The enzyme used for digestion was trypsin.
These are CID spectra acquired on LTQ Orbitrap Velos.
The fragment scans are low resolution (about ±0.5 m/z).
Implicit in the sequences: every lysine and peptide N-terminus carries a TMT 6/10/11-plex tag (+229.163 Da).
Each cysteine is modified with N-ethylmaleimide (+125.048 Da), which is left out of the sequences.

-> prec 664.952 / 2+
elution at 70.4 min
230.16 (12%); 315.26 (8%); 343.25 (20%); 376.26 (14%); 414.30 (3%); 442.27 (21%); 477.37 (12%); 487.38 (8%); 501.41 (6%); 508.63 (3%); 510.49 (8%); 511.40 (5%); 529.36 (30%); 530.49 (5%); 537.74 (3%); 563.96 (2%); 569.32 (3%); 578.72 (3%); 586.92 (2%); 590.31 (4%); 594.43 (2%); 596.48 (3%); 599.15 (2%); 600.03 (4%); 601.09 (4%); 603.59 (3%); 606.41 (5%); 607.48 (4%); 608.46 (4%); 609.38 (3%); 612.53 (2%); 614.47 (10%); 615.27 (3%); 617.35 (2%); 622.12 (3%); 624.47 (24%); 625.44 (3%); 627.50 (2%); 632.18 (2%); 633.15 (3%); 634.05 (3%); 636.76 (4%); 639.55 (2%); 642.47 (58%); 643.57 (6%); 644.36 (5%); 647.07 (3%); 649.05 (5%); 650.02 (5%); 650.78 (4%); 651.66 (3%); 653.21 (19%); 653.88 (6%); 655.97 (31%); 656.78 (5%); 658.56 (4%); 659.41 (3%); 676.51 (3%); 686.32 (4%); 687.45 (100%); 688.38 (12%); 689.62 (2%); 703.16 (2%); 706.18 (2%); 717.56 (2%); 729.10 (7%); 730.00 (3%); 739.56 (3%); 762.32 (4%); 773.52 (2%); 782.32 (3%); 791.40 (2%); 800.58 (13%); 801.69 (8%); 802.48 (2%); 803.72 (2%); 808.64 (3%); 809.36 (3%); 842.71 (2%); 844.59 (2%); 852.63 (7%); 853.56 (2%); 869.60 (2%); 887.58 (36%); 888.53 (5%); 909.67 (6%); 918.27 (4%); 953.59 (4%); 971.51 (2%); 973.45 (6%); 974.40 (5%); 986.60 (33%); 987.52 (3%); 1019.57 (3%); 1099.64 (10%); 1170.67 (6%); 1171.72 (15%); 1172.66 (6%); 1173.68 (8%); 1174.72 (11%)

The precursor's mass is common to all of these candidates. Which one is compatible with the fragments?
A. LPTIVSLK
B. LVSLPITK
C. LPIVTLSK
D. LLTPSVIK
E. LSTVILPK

Answer: B, LVSLPITK. Matched ions (b and y): 4 for A, 14 for B, 4 for C, 4 for D and 4 for E.

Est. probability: 99%
Peak identities: 315.26 a(1), 343.25 b(1), 376.26 y(1), 414.30 a(2), 442.27 b(2), 477.37 y(2), 501.41 a(3), 529.36 b(3), 530.49 b(3)+i, 590.31 y(3), 614.47 a(4), 624.47 b(4)-18, 625.44 b(4)-18+i, 642.47 b(4), 643.57 b(4)+i, 655.97 p-18(2+), 687.45 y(4), 688.38 y(4)+i, 739.56 b(5), 800.58 y(5), 801.69 y(5)+i, 852.63 b(6), 853.56 b(6)+i, 869.60 y(6)-18, 887.58 y(6), 888.53 y(6)+i, 953.59 b(7), 986.60 y(7), 987.52 y(7)+i